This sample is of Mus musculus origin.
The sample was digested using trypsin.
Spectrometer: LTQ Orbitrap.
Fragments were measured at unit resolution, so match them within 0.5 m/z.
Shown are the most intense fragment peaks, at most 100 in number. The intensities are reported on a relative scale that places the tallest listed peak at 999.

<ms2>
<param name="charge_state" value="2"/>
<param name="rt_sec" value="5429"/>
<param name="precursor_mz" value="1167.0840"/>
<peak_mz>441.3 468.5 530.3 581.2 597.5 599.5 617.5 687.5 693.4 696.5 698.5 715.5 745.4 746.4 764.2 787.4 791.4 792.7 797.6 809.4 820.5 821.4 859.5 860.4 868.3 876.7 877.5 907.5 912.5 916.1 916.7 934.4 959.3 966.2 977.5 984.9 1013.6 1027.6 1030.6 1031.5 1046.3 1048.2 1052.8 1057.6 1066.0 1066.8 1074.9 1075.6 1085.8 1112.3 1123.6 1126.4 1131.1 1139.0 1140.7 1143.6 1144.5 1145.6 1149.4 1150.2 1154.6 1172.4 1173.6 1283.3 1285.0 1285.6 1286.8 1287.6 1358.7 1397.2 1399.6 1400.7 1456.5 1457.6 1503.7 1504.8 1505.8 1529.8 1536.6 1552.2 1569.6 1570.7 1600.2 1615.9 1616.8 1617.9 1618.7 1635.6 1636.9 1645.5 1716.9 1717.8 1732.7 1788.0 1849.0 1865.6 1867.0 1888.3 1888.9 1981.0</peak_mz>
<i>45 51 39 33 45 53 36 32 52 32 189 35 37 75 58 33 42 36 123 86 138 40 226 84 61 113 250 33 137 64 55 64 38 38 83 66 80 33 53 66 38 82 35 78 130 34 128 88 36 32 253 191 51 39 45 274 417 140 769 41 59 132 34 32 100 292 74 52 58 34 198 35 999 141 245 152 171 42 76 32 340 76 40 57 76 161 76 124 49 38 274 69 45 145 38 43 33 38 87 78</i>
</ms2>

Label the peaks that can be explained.
ion	m/z
y5	597.5
y6	698.5
y7	797.6
y8	912.5
y9	1075.6
y10	1172.4
y11	1285.6
y12	1399.6
y13	1456.5
y14	1569.6
y15	1716.9
y16	1788.0
y17	1888.9
y19²⁺	1074.9
y20²⁺	1123.6
b6	617.5
b7	764.2
b8	877.5
b9	934.4
b14	1536.6
b15	1635.6
b18	1981.0
y9-H2O	1057.6
y10-H2O	1154.6
y19-H2O²⁺	1066.0
b6-H2O	599.5
b7-H2O	746.4
b8-H2O	859.5
b10-H2O	1030.6
b10-NH3	1031.5
b11-H2O	1143.6
b11-NH3	1144.5
b15-H2O	1617.9
b8-H2O isotope	860.4
b11-NH3 isotope	1145.6
y10 isotope	1173.6
y11 isotope	1286.8
y12 isotope	1400.7
y13 isotope	1457.6
y14 isotope	1570.7
y15 isotope	1717.8

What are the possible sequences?
SPPYTAFLGNLPYDVTEDSIK(+6.02) 99%

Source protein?
Eukaryotic translation initiation factor 4B (Eif4b, Q8BGD9), residues 93 to 113.

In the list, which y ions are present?
y5, y6, y7, y8, y9, y10, y11, y12, y13, y14, y15, y16, y17, y19 and y20.